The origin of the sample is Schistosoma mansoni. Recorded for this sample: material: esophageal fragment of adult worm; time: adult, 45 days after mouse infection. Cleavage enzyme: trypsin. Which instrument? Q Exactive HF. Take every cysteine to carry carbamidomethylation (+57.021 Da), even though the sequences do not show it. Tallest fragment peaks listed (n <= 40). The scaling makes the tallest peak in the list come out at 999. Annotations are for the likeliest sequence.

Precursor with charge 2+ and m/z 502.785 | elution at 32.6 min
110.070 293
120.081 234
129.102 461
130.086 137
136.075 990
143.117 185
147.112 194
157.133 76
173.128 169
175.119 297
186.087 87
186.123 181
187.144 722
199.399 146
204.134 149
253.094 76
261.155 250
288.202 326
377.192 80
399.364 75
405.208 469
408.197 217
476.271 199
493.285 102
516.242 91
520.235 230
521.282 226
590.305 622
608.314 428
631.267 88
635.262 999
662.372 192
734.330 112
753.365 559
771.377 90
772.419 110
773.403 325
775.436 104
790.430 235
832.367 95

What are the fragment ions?
147.112,y1
476.271,y4
662.372,y6
790.430,y7
129.102,y1-H2O
130.086,y1-NH3
772.419,y7-H2O
773.403,y7-NH3
187.144,a2

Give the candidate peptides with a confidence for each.
- TLQSVTIDK, 99%

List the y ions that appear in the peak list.
y1, y4, y6 and y7.